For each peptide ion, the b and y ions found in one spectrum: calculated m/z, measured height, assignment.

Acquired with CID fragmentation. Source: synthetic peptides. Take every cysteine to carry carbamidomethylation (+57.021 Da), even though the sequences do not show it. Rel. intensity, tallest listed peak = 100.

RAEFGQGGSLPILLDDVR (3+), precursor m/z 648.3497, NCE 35
* 228.1455 (rel. 1) <b2>
* 274.1874 (rel. 8) <y2>
* 281.1426 (rel. 1) <b5 2+>
* 309.1663 (rel. 1) <y5 2+>
* 345.1719 (rel. 1) <b6 2+>
* 357.1881 (rel. 1) <b3>
* 365.7083 (rel. 1) <y6 2+>
* 373.6826 (rel. 1) <b7 2+>
* 389.2143 (rel. 4) <y3>
* 402.1934 (rel. 3) <b8 2+>
* 445.7094 (rel. 6) <b9 2+>
* 470.7767 (rel. 86) <y8 2+>
* 502.2514 (rel. 38) <b10 2+>
* 504.2412 (rel. 28) <y4>
* 504.2565 (rel. 28) <b4>
* 527.3188 (rel. 9) <y9 2+>
* 550.7778 (rel. 7) <b11 2+>
* 561.2780 (rel. 1) <b5>
* 570.8348 (rel. 1) <y10 2+>
* 599.3455 (rel. 2) <y11 2+>
* 607.3198 (rel. 16) <b12 2+>
* 617.3253 (rel. 27) <y5>
* 627.8563 (rel. 3) <y12 2+>
* 663.8619 (rel. 29) <b13 2+>
* 689.3365 (rel. 4) <b6>
* 691.8856 (rel. 1) <y13 2+>
* 730.4094 (rel. 16) <y6>
* 746.3580 (rel. 1) <b7>
* 777.9174 (rel. 9) <b15 2+>
* 793.9305 (rel. 1) <y15 2+>
* 803.3795 (rel. 3) <b8>
* 835.4308 (rel. 8) <b16 2+>
* 843.4935 (rel. 4) <y7>
* 858.4518 (rel. 1) <y16 2+>
* 890.4115 (rel. 12) <b9>
* 893.9703 (rel. 1) <y17 2+>
* 940.5462 (rel. 100) <y8>
* 1003.4955 (rel. 37) <b10>
* 1053.6302 (rel. 2) <y9>
* 1140.6624 (rel. 1) <y10>
* 1197.6837 (rel. 1) <y11>
* 1213.6324 (rel. 1) <b12>
* 1254.7052 (rel. 1) <y12>
* 1326.7164 (rel. 1) <b13>

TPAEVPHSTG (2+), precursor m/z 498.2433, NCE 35
* 177.0870 (rel. 2) <y2>
* 199.1077 (rel. 16) <b2>
* 264.1190 (rel. 5) <y3>
* 270.1448 (rel. 13) <b3>
* 299.1532 (rel. 1) <y6 2+>
* 366.6874 (rel. 21) <b7 2+>
* 399.1874 (rel. 32) <b4>
* 399.1931 (rel. 32) <y8 2+>
* 401.1779 (rel. 18) <y4>
* 410.2034 (rel. 46) <b8 2+>
* 447.7194 (rel. 100) <y9 2+>
* 460.7273 (rel. 22) <b9 2+>
* 498.2307 (rel. 1) <y5>
* 498.2558 (rel. 1) <b5>
* 595.3086 (rel. 2) <b6>
* 597.2991 (rel. 33) <y6>
* 726.3417 (rel. 19) <y7>
* 732.3675 (rel. 20) <b7>
* 797.3788 (rel. 39) <y8>
* 819.3995 (rel. 3) <b8>
* 894.4316 (rel. 2) <y9>

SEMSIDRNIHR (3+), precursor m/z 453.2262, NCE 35
* 156.5926 (rel. 1) <y2 2+>
* 175.1190 (rel. 1) <y1>
* 213.1346 (rel. 1) <y3 2+>
* 217.0819 (rel. 23) <b2>
* 270.1561 (rel. 1) <y4 2+>
* 312.1779 (rel. 2) <y2>
* 348.1224 (rel. 8) <b3>
* 348.2066 (rel. 8) <y5 2+>
* 410.1869 (rel. 1) <b7 2+>
* 425.2619 (rel. 3) <y3>
* 435.1544 (rel. 5) <b4>
* 462.2621 (rel. 7) <y7 2+>
* 467.2084 (rel. 1) <b8 2+>
* 505.7781 (rel. 47) <y8 2+>
* 523.7504 (rel. 1) <b9 2+>
* 539.3049 (rel. 1) <y4>
* 548.2385 (rel. 1) <b5>
* 571.2984 (rel. 100) <y9 2+>
* 592.2798 (rel. 1) <b10 2+>
* 635.8197 (rel. 5) <y10 2+>
* 663.2654 (rel. 1) <b6>
* 695.4059 (rel. 1) <y5>
* 819.3665 (rel. 1) <b7>
* 923.5170 (rel. 1) <y7>
* 933.4095 (rel. 1) <b8>
* 1046.4935 (rel. 1) <b9>

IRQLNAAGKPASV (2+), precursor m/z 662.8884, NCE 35
* 205.1183 (rel. 2) <y2>
* 270.1924 (rel. 1) <b2>
* 276.1554 (rel. 1) <y3>
* 315.1845 (rel. 1) <y7 2+>
* 348.7112 (rel. 1) <b6 2+>
* 350.7030 (rel. 1) <y8 2+>
* 373.2082 (rel. 25) <y4>
* 384.2298 (rel. 1) <b7 2+>
* 398.2510 (rel. 1) <b3>
* 464.2665 (rel. 1) <y10 2+>
* 476.7880 (rel. 1) <b9 2+>
* 501.3031 (rel. 2) <y5>
* 511.3351 (rel. 5) <b4>
* 525.3143 (rel. 8) <b10 2+>
* 528.2958 (rel. 1) <y11 2+>
* 558.3246 (rel. 5) <y6>
* 560.8329 (rel. 10) <b11 2+>
* 604.3489 (rel. 5) <b12 2+>
* 606.3464 (rel. 1) <y12 2+>
* 625.3780 (rel. 7) <b5>
* 629.3617 (rel. 3) <y7>
* 696.4152 (rel. 10) <b6>
* 700.3988 (rel. 2) <y8>
* 767.4523 (rel. 22) <b7>
* 814.4418 (rel. 2) <y9>
* 824.4737 (rel. 15) <b8>
* 927.5258 (rel. 1) <y10>
* 952.5687 (rel. 100) <b9>
* 1049.6215 (rel. 1) <b10>
* 1055.5844 (rel. 2) <y11>
* 1120.6586 (rel. 1) <b11>
* 1207.6906 (rel. 1) <b12>
* 1211.6855 (rel. 1) <y12>

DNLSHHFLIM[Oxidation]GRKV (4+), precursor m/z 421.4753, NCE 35
* 153.7728 (rel. 1) <y4 3+>
* 202.7846 (rel. 1) <y5 3+>
* 230.0771 (rel. 13) <b2>
* 230.1555 (rel. 13) <y4 2+>
* 235.4419 (rel. 1) <b6 3+>
* 240.4793 (rel. 1) <y6 3+>
* 246.1812 (rel. 1) <y2>
* 278.1740 (rel. 1) <y7 3+>
* 284.1297 (rel. 1) <b5 2+>
* 284.4647 (rel. 1) <b7 3+>
* 303.6732 (rel. 2) <y5 2+>
* 322.1594 (rel. 1) <b8 3+>
* 327.1968 (rel. 4) <y8 3+>
* 343.1612 (rel. 2) <b3>
* 352.6592 (rel. 2) <b6 2+>
* 360.2153 (rel. 6) <y6 2+>
* 372.8831 (rel. 7) <y9 3+>
* 402.2823 (rel. 11) <y3>
* 408.8658 (rel. 15) <b10 3+>
* 416.7573 (rel. 1) <y7 2+>
* 426.1934 (rel. 4) <b7 2+>
* 427.8730 (rel. 1) <b11 3+>
* 430.1932 (rel. 2) <b4>
* 447.5800 (rel. 72) <y11 3+>
* 459.3038 (rel. 2) <y4>
* 479.9067 (rel. 8) <b12 3+>
* 482.7354 (rel. 3) <b8 2+>
* 485.2747 (rel. 100) <y12 3+>
* 490.2915 (rel. 10) <y8 2+>
* 522.6050 (rel. 11) <b13 3+>
* 523.2891 (rel. 21) <y13 3+>
* 539.2775 (rel. 1) <b9 2+>
* 558.8210 (rel. 10) <y9 2+>
* 567.2521 (rel. 1) <b5>
* 606.3392 (rel. 4) <y5>
* 612.7952 (rel. 1) <b10 2+>
* 627.3504 (rel. 3) <y10 2+>
* 641.3058 (rel. 1) <b11 2+>
* 670.8665 (rel. 2) <y11 2+>
* 704.3110 (rel. 1) <b6>
* 719.3564 (rel. 1) <b12 2+>
* 719.4233 (rel. 1) <y6>
* 727.4084 (rel. 1) <y12 2+>
* 832.5073 (rel. 1) <y7>
* 851.3795 (rel. 1) <b7>
* 964.4636 (rel. 1) <b8>
* 979.5757 (rel. 1) <y8>
* 1077.5476 (rel. 1) <b9>